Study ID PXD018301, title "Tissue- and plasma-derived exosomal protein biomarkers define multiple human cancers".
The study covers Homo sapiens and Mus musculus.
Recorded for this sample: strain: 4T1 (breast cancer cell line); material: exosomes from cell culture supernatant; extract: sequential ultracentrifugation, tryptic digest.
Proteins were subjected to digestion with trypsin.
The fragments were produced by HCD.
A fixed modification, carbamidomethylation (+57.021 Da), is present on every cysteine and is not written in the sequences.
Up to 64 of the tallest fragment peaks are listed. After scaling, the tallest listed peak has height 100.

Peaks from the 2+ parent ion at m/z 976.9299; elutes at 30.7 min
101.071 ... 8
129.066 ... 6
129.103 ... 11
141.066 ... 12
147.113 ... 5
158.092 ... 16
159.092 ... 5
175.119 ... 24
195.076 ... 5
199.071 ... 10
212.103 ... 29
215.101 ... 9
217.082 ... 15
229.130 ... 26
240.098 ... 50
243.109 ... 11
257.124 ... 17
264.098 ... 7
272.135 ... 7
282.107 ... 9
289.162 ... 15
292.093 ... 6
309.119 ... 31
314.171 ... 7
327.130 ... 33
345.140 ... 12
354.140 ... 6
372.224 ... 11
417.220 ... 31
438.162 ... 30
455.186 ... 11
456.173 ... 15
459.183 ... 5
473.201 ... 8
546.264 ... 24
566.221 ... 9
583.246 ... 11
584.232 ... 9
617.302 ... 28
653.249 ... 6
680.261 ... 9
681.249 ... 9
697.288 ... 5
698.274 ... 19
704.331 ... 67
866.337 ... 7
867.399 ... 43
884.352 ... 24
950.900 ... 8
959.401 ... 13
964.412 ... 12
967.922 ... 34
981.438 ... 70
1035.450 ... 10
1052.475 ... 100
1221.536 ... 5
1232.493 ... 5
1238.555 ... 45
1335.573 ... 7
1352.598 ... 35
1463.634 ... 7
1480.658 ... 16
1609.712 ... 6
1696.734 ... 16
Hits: none found
Observed mass: 1951.845 Da